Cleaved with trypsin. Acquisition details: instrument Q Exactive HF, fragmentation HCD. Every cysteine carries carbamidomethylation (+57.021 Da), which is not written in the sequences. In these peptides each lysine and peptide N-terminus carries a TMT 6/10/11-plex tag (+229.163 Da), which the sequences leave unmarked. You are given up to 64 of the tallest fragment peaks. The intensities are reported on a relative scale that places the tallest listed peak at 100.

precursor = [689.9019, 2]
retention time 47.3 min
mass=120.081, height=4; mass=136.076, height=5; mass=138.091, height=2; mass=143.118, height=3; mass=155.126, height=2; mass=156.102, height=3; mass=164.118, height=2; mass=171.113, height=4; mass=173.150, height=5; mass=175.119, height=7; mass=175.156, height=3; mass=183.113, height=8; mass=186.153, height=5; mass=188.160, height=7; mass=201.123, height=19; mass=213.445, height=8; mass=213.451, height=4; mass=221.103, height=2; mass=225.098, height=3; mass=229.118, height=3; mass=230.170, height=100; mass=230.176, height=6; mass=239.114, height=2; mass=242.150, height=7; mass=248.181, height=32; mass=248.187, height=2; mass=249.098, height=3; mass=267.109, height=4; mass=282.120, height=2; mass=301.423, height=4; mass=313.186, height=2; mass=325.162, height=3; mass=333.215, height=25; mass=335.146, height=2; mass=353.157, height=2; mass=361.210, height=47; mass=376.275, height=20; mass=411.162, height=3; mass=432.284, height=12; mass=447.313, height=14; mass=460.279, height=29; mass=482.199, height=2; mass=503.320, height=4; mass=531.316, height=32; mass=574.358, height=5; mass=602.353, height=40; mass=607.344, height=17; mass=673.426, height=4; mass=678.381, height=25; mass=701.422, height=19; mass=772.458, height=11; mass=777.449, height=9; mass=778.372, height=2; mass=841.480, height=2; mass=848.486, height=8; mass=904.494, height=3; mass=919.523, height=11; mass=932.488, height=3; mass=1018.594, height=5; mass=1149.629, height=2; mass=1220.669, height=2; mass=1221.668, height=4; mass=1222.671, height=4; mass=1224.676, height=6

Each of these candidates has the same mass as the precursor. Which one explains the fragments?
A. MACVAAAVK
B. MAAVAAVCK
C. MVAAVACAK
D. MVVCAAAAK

Final answer: C, MVAAVACAK.

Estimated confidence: confident
Peak labels:
376.275: y(1) +K
447.313: y(2) +A
607.344: y(3) +C
678.381: y(4) +A
777.449: y(5) +V
848.486: y(6) +A
919.523: y(7) +A
1018.594: y(8) +V
361.210: b(1) +M
460.279: b(2) +V
531.316: b(3) +A
602.353: b(4) +A
701.422: b(5) +V
772.458: b(6) +A
932.488: b(7) +C
333.215: a(1)
432.284: a(2)
503.320: a(3)
574.358: a(4)
673.426: a(5)
904.494: a(7)
143.118: internal VA-CO
171.113: internal VA
242.150: internal VAA
313.186: internal AAVA
230.170: cleaved tag